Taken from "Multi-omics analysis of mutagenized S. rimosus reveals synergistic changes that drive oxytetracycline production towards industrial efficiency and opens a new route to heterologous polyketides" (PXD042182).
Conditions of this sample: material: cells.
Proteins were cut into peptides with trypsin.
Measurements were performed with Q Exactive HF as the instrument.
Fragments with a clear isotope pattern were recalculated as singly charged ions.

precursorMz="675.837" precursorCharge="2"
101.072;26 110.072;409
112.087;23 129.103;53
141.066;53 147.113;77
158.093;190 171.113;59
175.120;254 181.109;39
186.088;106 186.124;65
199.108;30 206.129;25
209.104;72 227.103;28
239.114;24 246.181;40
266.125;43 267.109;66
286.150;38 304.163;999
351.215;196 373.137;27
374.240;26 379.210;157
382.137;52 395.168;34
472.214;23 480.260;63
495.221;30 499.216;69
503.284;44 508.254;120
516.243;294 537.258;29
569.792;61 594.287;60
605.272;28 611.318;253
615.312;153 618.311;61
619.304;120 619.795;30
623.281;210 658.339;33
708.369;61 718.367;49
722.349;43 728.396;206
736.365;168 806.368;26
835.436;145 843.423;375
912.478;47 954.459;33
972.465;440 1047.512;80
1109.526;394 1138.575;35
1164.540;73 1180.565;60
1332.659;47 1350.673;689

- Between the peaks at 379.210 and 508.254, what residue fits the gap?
  Gap of 129.044 observed, consistent with residue mass 129.043 for glutamate (E).

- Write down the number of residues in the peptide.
  12 residues in total.

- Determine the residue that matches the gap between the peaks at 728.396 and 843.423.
  The two peaks differ by 115.027; this matches aspartate (D), residue mass 115.027.

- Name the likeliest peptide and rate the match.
  - LGAHEDIVPDER - 99%

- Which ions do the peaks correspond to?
  175.120 is y1 | 304.163 is y2 | 516.243 is y4 | 615.312 is y5 | 728.396 is y6 | 843.423 is y7 | 972.465 is y8 | 1109.526 is y9 | 1180.565 is y10 | 171.113 is b2 | 379.210 is b4 | 508.254 is b5 | 623.281 is b6 | 736.365 is b7 | 835.436 is b8 | 1047.512 is b10 | 158.093 is y1-NH3 | 286.150 is y2-H2O | 499.216 is y4-NH3 | 954.459 is y8-H2O | 605.272 is b6-H2O | 351.215 is a4 | 480.260 is a5 | 708.369 is a7 | 1350.673 is p | 181.109 is internal AH-CO | 209.104 is internal AH | 239.114 is internal HE-CO | 266.125 is internal GAH | 267.109 is internal HE | 382.137 is internal HED | 395.168 is internal GAHE | 495.221 is internal HEDI | 110.072 is immonium H | 112.087 is immonium R-NH3

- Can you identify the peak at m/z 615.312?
  m/z 615.312 = y5; the last 5 residues (VPDER), charge 1+.